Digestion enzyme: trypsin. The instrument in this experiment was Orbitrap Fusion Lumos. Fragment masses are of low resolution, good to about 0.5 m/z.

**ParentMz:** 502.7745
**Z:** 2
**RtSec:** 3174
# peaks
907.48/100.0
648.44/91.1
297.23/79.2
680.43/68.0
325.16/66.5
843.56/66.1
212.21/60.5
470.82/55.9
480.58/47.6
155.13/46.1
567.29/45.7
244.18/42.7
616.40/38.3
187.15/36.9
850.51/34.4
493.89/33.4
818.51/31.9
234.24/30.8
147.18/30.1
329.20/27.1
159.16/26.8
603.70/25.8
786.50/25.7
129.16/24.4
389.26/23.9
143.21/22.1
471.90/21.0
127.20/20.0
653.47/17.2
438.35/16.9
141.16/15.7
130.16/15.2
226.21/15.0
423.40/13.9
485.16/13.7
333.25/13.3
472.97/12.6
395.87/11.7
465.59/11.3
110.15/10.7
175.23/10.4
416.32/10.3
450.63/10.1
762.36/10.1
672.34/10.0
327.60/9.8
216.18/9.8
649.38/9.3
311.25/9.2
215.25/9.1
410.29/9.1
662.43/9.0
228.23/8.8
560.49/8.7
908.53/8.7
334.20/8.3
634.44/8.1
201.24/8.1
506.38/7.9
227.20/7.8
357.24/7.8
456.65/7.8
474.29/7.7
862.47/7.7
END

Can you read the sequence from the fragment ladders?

The 2+ precursor at m/z 502.7745 corresponds to a neutral mass of 1003.534 Da.

y ladder, starting at 19.018 for water plus a proton, read from the C-terminus:
y1 147.18: +128.16 = K/Q
y2 234.24: +87.06 = S
y3 333.25: +99.01 = V
y5 567.29: +234.04 = possibly A + Y, or F + S, or H + P, or M(+15.99) + S (order not shown)
y6 680.43: +113.14 = L/I
y8 850.51: +170.08 = possibly A + V, or G + L/I (order not shown)
y9 907.48: +56.97 = G
Step from the final y ion to the whole peptide (MH+): 97.06 = P

Starting from a proton (1.007), the b series reads from the N-terminus:
b2 155.13: +154.12 = possibly G + P (order not shown)
b3 212.21: +57.08 = G
b4 325.16: +112.95 = L/I
b5 438.35: +113.19 = L/I
b7 672.34: +233.99 = possibly A + Y, or F + S, or H + P, or M(+15.99) + S (order not shown)
From the final b ion to the whole peptide (MH+ minus water): 314.19 = possibly K/Q + W (order not shown)

These singly charged ions give only part of the sequence: PGGLL[233.99 Da]VS(K/Q). L is written for L/I.

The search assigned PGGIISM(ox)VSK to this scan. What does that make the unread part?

233.99 Da is SM(ox), whose residues add up to 234.067.
Its calculated mass is 1003.537 Da, and the precursor gives 1003.534.

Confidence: 0.99
What each peak is:
a2	127.20
y1-H2O	129.16
y1	147.18
b2	155.13
b3	212.21
y2-H2O	216.18
y2	234.24
a4	297.23
b4	325.16
y3	333.25
a5	410.29
b5	438.35
precursor-H2O^2	493.89
y5	567.29
y6-H2O	662.43
b7	672.34
y6	680.43
y8	850.51
y9	907.48
y9 iso1	908.53